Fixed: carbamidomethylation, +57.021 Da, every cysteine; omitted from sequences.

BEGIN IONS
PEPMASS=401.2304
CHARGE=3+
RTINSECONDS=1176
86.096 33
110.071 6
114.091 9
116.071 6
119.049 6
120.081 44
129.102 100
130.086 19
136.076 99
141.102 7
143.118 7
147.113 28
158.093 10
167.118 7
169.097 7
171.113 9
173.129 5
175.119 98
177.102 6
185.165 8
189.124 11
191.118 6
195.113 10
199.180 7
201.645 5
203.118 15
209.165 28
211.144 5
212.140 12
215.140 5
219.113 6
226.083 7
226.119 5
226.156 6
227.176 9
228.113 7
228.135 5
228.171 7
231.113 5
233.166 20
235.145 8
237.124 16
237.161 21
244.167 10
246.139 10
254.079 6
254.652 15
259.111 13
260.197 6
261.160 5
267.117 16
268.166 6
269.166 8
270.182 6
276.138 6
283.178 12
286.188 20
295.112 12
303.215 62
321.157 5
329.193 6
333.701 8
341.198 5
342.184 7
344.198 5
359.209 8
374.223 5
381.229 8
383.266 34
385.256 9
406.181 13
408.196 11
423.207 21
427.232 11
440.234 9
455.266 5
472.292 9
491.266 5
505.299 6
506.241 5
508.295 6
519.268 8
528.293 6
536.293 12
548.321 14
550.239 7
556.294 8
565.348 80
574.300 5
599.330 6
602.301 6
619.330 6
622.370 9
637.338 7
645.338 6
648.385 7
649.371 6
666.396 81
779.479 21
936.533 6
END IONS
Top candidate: KM(ox)FITYVKR
Confidence: 0.99
Monoisotopic mass: 1200.6689 Da
Share of listed intensity explained: 56%
Bond coverage: 7 of 8
Observed mass: 1200.669 Da
Annotation: 136.08 = imm(Y), 175.12 = y1, 666.40 = y5, 565.35 = y4, 303.22 = y2, 120.08 = imm(F), 86.10 = imm(L/I), 779.48 = y6, 423.21 = b3, 286.19 = y2-NH3, 233.17 = int FI-CO, 267.12 = int M(ox)F-CO, 548.32 = y4-NH3, 259.11 = b2-NH3, 406.18 = b3-NH3, 295.11 = int M(ox)F, 283.18 = y4++, 212.14 = b2-CH4SO, 536.29 = b4, 408.20 = int M(ox)FI, 158.09 = y1-NH3, 385.26 = y3-NH3, 472.29 = b4-CH4SO, 359.21 = b3-CH4SO, 333.70 = y5++, 519.27 = b4-NH3, 637.34 = b5, 228.17 = int VK, 648.39 = y5-H2O, 619.33 = b5-H2O, 528.29 = y8-H2O++, 508.30 = a4, 276.14 = b2, 649.37 = y5-NH3, 215.14 = int IT, 201.65 = y3++, 261.16 = int FI, 455.27 = y7-NH3++

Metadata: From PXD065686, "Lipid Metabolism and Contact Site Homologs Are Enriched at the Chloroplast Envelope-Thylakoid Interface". Material from Lathyrus oleraceus was analysed. Pea chloroplasts were lysed, and membranes were separated on discontinuous then continuous sucrose gradients. Fractions were TCA-precipitated, gel-loaded and digested in-gel with trypsin. Peptides were run by nano-LC-MS/MS on a CSH C18 column with an Orbitrap Eclipse and searched with Mascot. Experimental condition: material: chloroplast membrane fraction; extract: sucrose gradient membrane fraction, in-gel tryptic digest. Enzyme used for proteolysis: trypsin. Recorded on Orbitrap Eclipse.